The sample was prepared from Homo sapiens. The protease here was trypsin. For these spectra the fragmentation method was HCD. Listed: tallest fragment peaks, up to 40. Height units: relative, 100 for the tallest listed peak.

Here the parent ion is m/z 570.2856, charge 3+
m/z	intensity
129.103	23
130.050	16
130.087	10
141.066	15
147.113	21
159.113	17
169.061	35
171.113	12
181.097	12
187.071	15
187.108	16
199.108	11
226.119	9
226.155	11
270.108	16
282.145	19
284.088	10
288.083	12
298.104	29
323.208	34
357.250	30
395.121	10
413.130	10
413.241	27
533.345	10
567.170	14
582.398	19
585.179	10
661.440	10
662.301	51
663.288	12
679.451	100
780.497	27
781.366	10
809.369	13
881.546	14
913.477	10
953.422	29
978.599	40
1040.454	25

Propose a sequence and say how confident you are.
EGEDGDQPTTPPKPLK (confidence 99%)

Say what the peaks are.
y6 at 679.451, y9 at 978.599, b2-H2O at 169.061, internal PPK at 323.208, y3 at 357.250, b3-H2O at 298.104, y7 at 780.497, y1-H2O at 129.103, y1 at 147.113, y5 at 582.398, b2 at 187.071, y8 at 881.546, internal PT-H2O at 181.097, internal PT-CO at 171.113, internal DGD at 288.083, internal PT at 199.108, internal PK at 226.155, y1-NH3 at 130.087, b6-H2O at 585.179, b4-H2O at 413.130, internal PPKPL at 533.345, internal QP at 226.119

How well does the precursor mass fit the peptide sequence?
The expected m/z is 570.2845, making the error +2.0 ppm.

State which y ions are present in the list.
y1, y3, y5, y6, y7, y8 and y9.